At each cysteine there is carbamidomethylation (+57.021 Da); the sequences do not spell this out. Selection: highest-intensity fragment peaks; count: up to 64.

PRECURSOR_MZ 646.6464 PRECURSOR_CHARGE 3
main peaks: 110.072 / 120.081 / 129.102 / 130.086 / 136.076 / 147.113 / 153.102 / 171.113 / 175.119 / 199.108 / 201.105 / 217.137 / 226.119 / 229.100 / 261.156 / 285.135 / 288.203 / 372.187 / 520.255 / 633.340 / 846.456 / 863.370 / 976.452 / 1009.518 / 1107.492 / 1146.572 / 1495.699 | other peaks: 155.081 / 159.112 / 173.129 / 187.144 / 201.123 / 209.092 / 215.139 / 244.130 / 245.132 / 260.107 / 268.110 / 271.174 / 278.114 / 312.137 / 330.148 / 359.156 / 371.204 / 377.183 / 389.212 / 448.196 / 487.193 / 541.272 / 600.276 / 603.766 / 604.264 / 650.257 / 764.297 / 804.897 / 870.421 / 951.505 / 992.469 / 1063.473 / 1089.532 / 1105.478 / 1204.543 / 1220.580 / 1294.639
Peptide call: TPMISDFHYNVIMQNK [very high, 99%]
Molecular formula: C86H132N22O25S2 | Precursor error: -0.1 ppm | Intensity explained: 70% | Cleavages seen: 12 of 15 | Protein: Ribonucleoside-diphosphate reductase (LOC118281586, A0A9R0DJZ0) | Protein positions: 119-134 | Organism: Spodoptera frugiperda | Residues the ladder does not order: T1-P2, S5-F7
Ion assignments: imm(H) 110.07 | imm(F) 120.08 | y1-H2O 129.10 | y1-NH3 130.09 | imm(Y) 136.08 | y1 147.11 | a2 171.11 | internal IS-CO 173.13 | b2 199.11 | internal PM-CO 201.11 | internal IS 201.12 | internal MI-CO 217.14 | internal PM 229.10 | y2-NH3 244.13 | internal MI 245.13 | internal MQ 260.11 | y2 261.16 | internal YN 278.11 | internal FH 285.14 | b3-H2O 312.14 | b3 330.15 | y3-H2O 371.20 | y3-NH3 372.19 | internal YNV 377.18 | y3 389.21 | internal FHY 448.20 | internal SDFH 487.19 | y4 520.26 | b10²⁺ 603.77 | y5 633.34 | y13²⁺ 804.90 | y7 846.46 | y14²⁺ 870.42 | y8 1009.52 | y9 1146.57 | y12 1495.70

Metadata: Organisms in this study: Spodoptera frugiperda and Trichoplusia ni. For digestion, trypsin was used. Processing: isotope clusters collapsed and converted to charge 1; other peaks left as measured.